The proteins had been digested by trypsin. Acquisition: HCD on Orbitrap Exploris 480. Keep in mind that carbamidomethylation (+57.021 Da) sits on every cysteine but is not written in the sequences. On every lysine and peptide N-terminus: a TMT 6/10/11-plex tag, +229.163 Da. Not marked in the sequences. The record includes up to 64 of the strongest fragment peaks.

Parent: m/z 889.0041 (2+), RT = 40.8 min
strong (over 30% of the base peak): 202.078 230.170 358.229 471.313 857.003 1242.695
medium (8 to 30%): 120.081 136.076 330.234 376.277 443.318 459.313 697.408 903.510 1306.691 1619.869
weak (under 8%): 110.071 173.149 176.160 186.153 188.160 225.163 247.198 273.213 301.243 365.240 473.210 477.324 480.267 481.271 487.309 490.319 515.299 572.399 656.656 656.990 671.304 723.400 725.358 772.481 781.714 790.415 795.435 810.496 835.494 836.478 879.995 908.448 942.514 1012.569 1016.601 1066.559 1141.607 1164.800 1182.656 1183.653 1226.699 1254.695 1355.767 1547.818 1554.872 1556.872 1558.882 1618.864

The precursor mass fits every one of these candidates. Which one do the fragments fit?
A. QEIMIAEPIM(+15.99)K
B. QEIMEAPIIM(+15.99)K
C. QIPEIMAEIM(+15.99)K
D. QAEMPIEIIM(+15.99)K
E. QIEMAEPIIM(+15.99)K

C

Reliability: 0.99
Ions assigned: cleaved tag 230.17, a1 330.23, b1 358.23, y1 376.28, a2 443.32, y2-CH4SO 459.31, b2 471.31, y3-CH4SO 572.40, PEIMAE internal 671.30, b4 697.41, y5-CH4SO 772.48, b5 810.50, y5 836.48, p-CH4SO^2+ 857.00, p-H2O^2+ 880.00, y6-CH4SO 903.51, b7 1012.57, y7-CH4SO 1016.60, b8 1141.61, a9 1226.70, y9-CH4SO 1242.70, b9 1254.70, y9 1306.69